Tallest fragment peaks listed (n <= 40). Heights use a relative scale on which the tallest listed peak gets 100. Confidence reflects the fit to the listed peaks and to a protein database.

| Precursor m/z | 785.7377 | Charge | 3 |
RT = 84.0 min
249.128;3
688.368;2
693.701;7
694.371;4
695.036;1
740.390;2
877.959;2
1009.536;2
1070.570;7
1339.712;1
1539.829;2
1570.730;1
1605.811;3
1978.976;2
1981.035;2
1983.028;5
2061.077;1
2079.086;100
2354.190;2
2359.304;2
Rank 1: M[+15.9949]IP[+15.9949]GGLSEAKPATPEIQEIVDK
Probability correct: 0.35
Fragment ions:
249.128;3 [?]
688.368;2 [?]
693.701;7 [?]
694.371;4 [?]
695.036;1 [?]
740.390;2 [?]
877.959;2 [y16²⁺]
1009.536;2 [?]
1070.570;7 [y9]
1339.712;1 [y12]
1539.829;2 [?]
1570.730;1 [?]
1605.811;3 [?]
1978.976;2 [?]
1981.035;2 [?]
1983.028;5 [?]
2061.077;1 [?]
2079.086;100 [?]
2354.190;2 [?]
2359.304;2 [?]

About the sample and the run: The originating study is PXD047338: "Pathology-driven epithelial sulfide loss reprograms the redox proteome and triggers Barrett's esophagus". The sample analysed here came from Homo sapiens. Experimental condition: material: esophageal biopsy. Digestion enzyme: trypsin. Spectra from timsTOF Pro 2.